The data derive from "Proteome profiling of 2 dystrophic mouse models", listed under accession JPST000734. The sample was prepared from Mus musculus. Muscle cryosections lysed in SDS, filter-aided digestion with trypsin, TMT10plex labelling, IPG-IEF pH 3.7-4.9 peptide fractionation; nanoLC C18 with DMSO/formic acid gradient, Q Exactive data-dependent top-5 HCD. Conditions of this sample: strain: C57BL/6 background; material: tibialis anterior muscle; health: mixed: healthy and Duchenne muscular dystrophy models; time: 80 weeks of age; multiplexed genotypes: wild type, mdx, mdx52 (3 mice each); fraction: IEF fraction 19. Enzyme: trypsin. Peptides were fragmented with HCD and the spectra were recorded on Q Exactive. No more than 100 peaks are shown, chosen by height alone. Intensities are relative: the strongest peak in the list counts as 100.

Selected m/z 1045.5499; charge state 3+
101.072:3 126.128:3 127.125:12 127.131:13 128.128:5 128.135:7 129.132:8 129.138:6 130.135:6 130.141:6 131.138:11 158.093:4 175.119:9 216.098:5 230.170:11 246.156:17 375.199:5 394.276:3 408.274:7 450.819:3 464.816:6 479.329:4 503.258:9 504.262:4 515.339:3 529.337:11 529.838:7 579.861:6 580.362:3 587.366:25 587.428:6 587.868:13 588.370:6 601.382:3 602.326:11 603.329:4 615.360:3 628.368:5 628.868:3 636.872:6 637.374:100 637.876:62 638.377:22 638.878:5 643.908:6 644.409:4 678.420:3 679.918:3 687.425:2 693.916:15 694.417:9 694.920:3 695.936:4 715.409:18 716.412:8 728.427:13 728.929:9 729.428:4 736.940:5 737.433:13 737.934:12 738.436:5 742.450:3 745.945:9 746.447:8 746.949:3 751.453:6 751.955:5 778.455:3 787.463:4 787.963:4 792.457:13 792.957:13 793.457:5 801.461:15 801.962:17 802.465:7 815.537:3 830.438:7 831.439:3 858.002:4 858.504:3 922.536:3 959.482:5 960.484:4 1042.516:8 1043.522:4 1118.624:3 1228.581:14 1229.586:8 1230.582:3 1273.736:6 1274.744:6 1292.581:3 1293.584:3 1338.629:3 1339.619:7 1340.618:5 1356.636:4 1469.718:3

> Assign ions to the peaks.
175.119 y1, 246.156 y2, 375.199 y3, 503.258 y4, 602.326 y5, 715.409 y6, 830.438 y7, 959.482 y8, 1292.581 y11, 587.428 b1, 815.537 b2, 408.274 b2^2, 464.816 b3^2, 529.337 b4^2, 579.861 b5^2, 1273.736 b6, 637.374 b6^2, 693.916 b7^2, 737.433 b8^2, 801.461 b9^2, 858.002 b10^2, 158.093 y1-NH3, 1042.516 y9-CH4SO, 1228.581 y11-CH4SO, 1356.636 y12-CH4SO, 1469.718 y13-CH4SO, 628.368 b6-H2O^2, 728.427 b8-H2O^2, 792.457 b9-H2O^2, 216.098 internal SQ, 101.072 imm Q, 230.170 cleaved tag, 126.128 reporter, 127.125 reporter, 127.131 reporter, 128.128 reporter, 128.135 reporter, 129.132 reporter, 129.138 reporter, 130.135 reporter, 130.141 reporter, 131.138 reporter, 504.262 y4 M+1, 529.838 b4^2 M+1, 580.362 b5^2 M+1, 603.329 y5 M+1, 628.868 b6-H2O^2 M+1, 637.876 b6^2 M+1, 638.377 b6^2 M+2, 638.878 b6^2 M+3, 694.417 b7^2 M+1, 694.920 b7^2 M+2, 716.412 y6 M+1, 728.929 b8-H2O^2 M+1, 729.428 b8-H2O^2 M+2, 737.934 b8^2 M+1, 738.436 b8^2 M+2, 792.957 b9-H2O^2 M+1, 793.457 b9-H2O^2 M+2, 801.962 b9^2 M+1, 802.465 b9^2 M+2, 831.439 y7 M+1, 858.504 b10^2 M+1, 960.484 y8 M+1, 1043.522 y9-CH4SO M+1, 1229.586 y11-CH4SO M+1, 1230.582 y11-CH4SO M+2, 1274.744 b6 M+1, 1293.584 y11 M+1

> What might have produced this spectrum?
[TMT6plex]-K[TMT6plex]K[Succinyl]LETDISQIQGEM[Oxidation]EDIVQEAR
Assignment confidence: 85%

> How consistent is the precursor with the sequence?
Against the calculated m/z of 1045.5479, the error is +1.9 ppm.